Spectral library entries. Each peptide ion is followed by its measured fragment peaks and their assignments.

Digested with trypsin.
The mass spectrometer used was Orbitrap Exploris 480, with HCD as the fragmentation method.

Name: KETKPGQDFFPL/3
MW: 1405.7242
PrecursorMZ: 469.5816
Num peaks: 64
110.070 11
120.080 100 immonium F
129.065 3
129.101 49
130.064 4
130.085 6
132.101 14 y1
136.075 31
143.117 10
147.111 9
157.132 12
159.075 3
159.091 13
166.085 6
169.133 4
170.059 3
171.112 5
173.127 7
175.118 7
177.101 5
183.148 11
185.127 5
185.164 6
187.106 3
187.143 9
197.127 7
199.179 12
200.139 5
201.122 8
205.096 4
211.143 5 y2-H2O
215.138 7
219.081 3
226.117 3
227.174 10
228.133 3
229.119 5
229.153 49 y2
233.149 4
235.107 9
240.133 7 b2-H2O
243.133 5
249.159 3
258.143 4 b2
263.101 3
283.139 5 PGQ internal
333.189 3
398.164 7 PGQD internal
413.185 9
434.212 4 b8-NH3(2+)
442.725 9 b8(2+)
487.285 5 b4
493.748 6
502.263 9
507.750 3 b9-NH3(2+)
508.257 4
516.260 11 b9(2+)
545.232 4 PGQDF internal
553.291 3
567.284 3
575.794 8
634.351 3
884.441 4 b8
1031.496 6
Confidence: 99%

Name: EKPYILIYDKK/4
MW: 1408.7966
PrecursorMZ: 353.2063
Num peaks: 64
110.071 13
115.086 9
120.080 93
129.101 100 y1-H2O
130.086 16 y1-NH3
136.075 81 immonium Y
143.117 10
147.112 38 y1
157.133 15
166.085 15
173.128 12
175.118 14
183.112 5
185.129 7
185.164 6
187.143 6
191.117 13
197.127 6
199.179 88
201.122 74
215.138 12
221.127 6
226.117 11
227.174 22
229.116 7
233.127 20
233.163 18
236.630 20
240.134 20 b2-H2O
244.128 17
249.159 9
254.149 9
257.198 6 y2-H2O
258.145 7 b2
260.196 13
261.122 18
261.193 6
268.110 5
275.206 42 y2
277.153 6 y4(2+)
333.189 8
337.185 13 b3-H2O
345.212 9
358.174 14
390.234 21 y3
403.195 7
409.219 9
421.207 5
443.301 6
472.252 16
474.335 6
475.330 16
476.331 22
480.253 42
492.292 7
500.248 40 b4-H2O
518.258 8 b4
522.301 11
534.335 6
553.295 64 y4
593.335 17
605.374 5
666.379 23 y5
779.462 6 y6
Confidence: 99%

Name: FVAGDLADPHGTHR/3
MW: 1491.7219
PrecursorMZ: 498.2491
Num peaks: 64
110.071 19 immonium H
115.086 5
120.080 99 immonium F
129.066 7
129.102 100
130.086 16
136.075 41
143.117 11
147.112 27
155.081 5
157.133 7
158.092 5 y1-NH3
159.076 4
159.091 6
171.112 7
173.128 30
175.119 21 y1
185.128 4
185.164 6
186.123 8
187.143 9
197.128 11
197.163 5
199.180 6
201.123 20
204.134 6
207.111 9
215.138 17
219.149 38 a2
229.117 6
235.111 5
244.092 15 AGD internal
244.163 9
246.181 8
247.143 10 b2
249.122 6
255.144 6
258.143 6
265.117 5
274.187 6
304.157 9 y5(2+)
329.180 5
352.682 13 y6(2+)
353.679 6
470.244 9 y4
600.331 12
605.294 6
607.306 6 y5
623.798 5 y12(2+)
648.301 5
690.353 5
704.357 37 y6
713.417 5
734.366 6
747.375 6
749.378 5
752.362 10
753.373 23
766.429 6
802.455 5
819.386 6 y7
866.458 12
890.418 6 y8
891.408 7
Confidence: 99%

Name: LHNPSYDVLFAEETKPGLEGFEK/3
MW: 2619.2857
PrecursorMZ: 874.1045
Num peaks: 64
110.070 25 immonium H
120.080 50 immonium F
129.101 52 y1-H2O
130.086 9 y1-NH3
136.075 48 immonium Y
147.112 22 y1
159.091 12
166.061 27
185.127 14
200.138 9
215.138 10
223.154 17 a2
228.133 12
234.122 19
251.149 100 b2
252.108 10 HN internal
299.123 16
299.170 14
314.139 11
365.190 39 b3
416.191 14
427.230 13
433.220 9
444.183 25
461.211 42
463.178 14 PSYD internal
473.270 17
529.273 41
530.737 11
540.313 9
546.302 24
557.267 41
562.243 10 PSYDV internal
574.296 46
609.299 10 y11-NH3(2+)
611.359 9
628.311 14
642.359 17
645.333 11
659.395 12
669.366 10
670.353 28
675.334 10 PSYDVL internal
687.381 26
741.389 16
758.420 17
856.421 10
876.440 60 y8
878.464 12
879.499 11
888.475 9
926.430 19 b8
1004.535 10 y9
1039.509 12 b9
1060.468 21
1105.583 16 y10
1128.558 22 y20(2+)
1129.540 16
1185.588 9
1234.607 10
1363.670 13 y12
1434.701 19 y13
1581.773 16 y14
1694.866 11 y15
Confidence: 99%

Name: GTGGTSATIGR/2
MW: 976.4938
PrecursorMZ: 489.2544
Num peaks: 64
110.071 22
112.087 9 immonium R-NH3
113.071 12
120.081 44
122.081 10
129.102 100
130.086 18
131.081 20 a2
136.076 12
141.066 12 b2-H2O
143.118 7
147.076 9
147.113 61
155.081 7
158.092 17 y1-NH3
159.076 19 b2
171.113 7
173.128 11
175.119 61 y1
181.097 11
186.124 10
198.088 14 b3-H2O
200.140 12
201.123 18
204.134 17
210.025 12
215.138 7
218.150 11
223.108 7
228.135 12
229.119 12
232.140 8 y2
233.129 8
240.146 30
242.186 8
244.165 7
245.077 7
245.130 11
246.155 13
246.185 14
258.146 12
260.197 29
262.149 12
276.159 11
288.203 16
319.141 9
345.224 8 y3
372.704 7 y8-H2O(2+)
375.192 9
375.239 8
400.983 12
418.995 10
446.275 15 y4
471.253 12
472.238 20
517.309 16 y5
530.268 15
604.343 26 y6
620.282 10
705.390 8 y7
762.407 10 y8
778.355 10
819.432 30 y9
832.374 10
Confidence: 99%